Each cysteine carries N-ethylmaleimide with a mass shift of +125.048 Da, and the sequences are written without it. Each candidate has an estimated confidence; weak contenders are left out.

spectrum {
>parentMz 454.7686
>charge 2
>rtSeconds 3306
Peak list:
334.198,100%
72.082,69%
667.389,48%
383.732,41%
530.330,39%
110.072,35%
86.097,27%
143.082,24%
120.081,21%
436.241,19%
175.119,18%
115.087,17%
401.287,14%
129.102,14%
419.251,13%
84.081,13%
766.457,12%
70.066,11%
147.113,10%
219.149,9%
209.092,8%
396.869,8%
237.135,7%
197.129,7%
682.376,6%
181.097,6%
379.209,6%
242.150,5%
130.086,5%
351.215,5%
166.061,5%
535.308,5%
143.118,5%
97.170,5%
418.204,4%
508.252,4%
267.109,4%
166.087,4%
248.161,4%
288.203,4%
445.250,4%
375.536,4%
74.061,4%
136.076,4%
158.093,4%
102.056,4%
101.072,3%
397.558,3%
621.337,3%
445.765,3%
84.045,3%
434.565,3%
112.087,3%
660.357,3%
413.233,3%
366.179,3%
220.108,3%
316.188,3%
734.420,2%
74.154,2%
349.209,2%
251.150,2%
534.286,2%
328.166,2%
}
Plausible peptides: {"AAVHELLR": 0.99}
Molecular formula: C40H69N13O11 | Calculated monoisotopic mass: 907.5240 Da | Precursor error: -1.4 ppm | Cleavages seen: 7 of 7 | Source protein: Acetyl-CoA carboxylase, isoform A (Acc, A1Z784) | Position in protein: 1121-1128 | Organism: Drosophila melanogaster
Marked peaks:
mz,ion
334.198,y(5)^2
72.082,Imm-V
667.389,y(5)
383.732,y(6)^2
530.330,y(4)
110.072,Imm-H
86.097,Imm-L/I
143.082,b(2)
175.119,y(1)
115.087,a(2)
401.287,y(3)
419.251,y(7)^2
766.457,y(6)
237.135,VH internal
379.209,b(4)
242.150,b(3)
351.215,a(4)
508.252,b(5)
267.109,HE internal
288.203,y(2)
158.093,y(1)-17
102.056,Imm-E
621.337,b(6)
445.765,precursor-18^2
84.045,Imm-E-18
112.087,Imm-R-17
366.179,VHE internal
734.420,b(7)

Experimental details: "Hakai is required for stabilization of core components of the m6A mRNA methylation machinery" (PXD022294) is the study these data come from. Material from Drosophila melanogaster was analysed. The proteins were cleaved with trypsin. Instrument: Q Exactive Plus (fragmentation by HCD).